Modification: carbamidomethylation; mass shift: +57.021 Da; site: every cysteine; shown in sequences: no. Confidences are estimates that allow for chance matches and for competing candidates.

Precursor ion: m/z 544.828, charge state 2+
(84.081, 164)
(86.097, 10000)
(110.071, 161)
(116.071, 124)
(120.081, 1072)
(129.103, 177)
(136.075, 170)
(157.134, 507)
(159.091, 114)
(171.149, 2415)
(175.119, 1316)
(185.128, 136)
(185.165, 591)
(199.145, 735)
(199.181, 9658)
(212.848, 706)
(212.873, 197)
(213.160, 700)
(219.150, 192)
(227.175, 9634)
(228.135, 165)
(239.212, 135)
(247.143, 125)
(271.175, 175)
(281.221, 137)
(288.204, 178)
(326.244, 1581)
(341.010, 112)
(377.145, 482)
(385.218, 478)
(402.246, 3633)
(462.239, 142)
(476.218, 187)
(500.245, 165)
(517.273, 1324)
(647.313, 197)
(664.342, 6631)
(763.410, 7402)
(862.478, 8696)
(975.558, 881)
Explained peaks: 86.097 -> imm(L/I), 120.081 -> imm(F), 171.149 -> internal VV-CO, 175.119 -> y1, 185.165 -> internal LV-CO, 199.145 -> internal VV, 199.181 -> a2, 213.160 -> internal LV, 219.150 -> internal VF-CO, 227.175 -> b2, 228.135 -> internal NI, 247.143 -> internal VF, 271.175 -> y2-NH3, 288.204 -> y2, 326.244 -> b3, 377.145 -> internal FDN, 385.218 -> y3-NH3, 402.246 -> y3, 500.245 -> y4-NH3, 517.273 -> y4, 647.313 -> y5-NH3, 664.342 -> y5, 763.410 -> y6, 862.478 -> y7, 975.558 -> y8
Proposed sequence: LLVVFDNIR - very strong, 99%
Modifications: none
Chemical formula: C51H85N13O13
Calculated mass: 1087.6390 Da
Cleavages seen: 8 of 8

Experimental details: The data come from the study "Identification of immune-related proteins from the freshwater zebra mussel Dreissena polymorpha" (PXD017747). The analysed material came from Dreissena polymorpha. Digestion protease: trypsin. Instrument: Q Exactive HF.